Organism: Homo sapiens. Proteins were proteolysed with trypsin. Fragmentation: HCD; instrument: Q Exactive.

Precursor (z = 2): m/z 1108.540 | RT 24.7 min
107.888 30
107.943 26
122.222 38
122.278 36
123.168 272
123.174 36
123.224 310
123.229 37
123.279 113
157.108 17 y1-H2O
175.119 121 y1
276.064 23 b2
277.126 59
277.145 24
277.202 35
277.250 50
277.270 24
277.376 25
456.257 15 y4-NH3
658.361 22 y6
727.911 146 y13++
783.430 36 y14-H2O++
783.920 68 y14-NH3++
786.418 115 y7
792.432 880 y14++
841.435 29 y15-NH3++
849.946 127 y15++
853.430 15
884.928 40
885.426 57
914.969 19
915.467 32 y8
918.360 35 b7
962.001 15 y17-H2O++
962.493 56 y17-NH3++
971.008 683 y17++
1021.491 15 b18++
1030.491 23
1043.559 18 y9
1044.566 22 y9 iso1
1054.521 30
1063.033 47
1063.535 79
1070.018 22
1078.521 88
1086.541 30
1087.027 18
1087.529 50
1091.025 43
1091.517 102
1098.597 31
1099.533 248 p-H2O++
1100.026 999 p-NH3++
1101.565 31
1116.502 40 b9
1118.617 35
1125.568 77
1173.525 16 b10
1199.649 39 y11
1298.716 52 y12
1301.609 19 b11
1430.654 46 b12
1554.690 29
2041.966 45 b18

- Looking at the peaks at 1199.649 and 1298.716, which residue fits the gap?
  The interval measures 99.067 and matches valine (V), residue mass 99.068.

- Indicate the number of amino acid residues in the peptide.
  Length: 19 residues.

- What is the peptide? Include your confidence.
  1) C(cam)DLEDERVVGKEQGQNLAR | 99%

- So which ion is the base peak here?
  m/z 1100.026 is identified as p-NH3++, representing the whole peptide after loss of ammonia.

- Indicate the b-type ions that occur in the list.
  b2, b7, b9, b10, b11, b12 and b18.

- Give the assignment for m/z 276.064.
  The signal at m/z 276.064 corresponds to b2, namely the first 2 residues (CD), charge 1+.

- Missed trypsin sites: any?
  Count: 2. Location: after R7 and K11.